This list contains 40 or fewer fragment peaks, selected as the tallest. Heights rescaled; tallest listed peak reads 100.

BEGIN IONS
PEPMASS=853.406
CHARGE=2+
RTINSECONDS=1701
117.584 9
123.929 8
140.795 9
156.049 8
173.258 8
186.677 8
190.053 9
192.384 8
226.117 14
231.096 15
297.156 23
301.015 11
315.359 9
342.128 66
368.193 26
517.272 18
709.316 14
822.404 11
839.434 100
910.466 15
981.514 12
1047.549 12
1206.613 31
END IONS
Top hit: SAPEDPQAAPPQPSSAR
Confidence: 0.90
PTMs: none | Elemental formula: C71H112N22O27 | Calculated monoisotopic mass: 1704.8067 Da | Cleavages seen: 5 of 16 | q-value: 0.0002 | Order taken from the database: S1-D5, P6-Q7, P10-Q12, P13-R17
Interpreted peaks: y8 at 839.434; internal PED at 342.128; y12 at 1206.613; internal PQAA at 368.193; internal PQA at 297.156; y5 at 517.272; y9 at 910.466; internal PQ at 226.117; y10 at 981.514; y8-NH3 at 822.404

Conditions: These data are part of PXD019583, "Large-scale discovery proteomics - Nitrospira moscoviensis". The sample under study is from Nitrospira moscoviensis. Protease for the digest: trypsin. The experiment used Q Exactive as its mass spectrometer.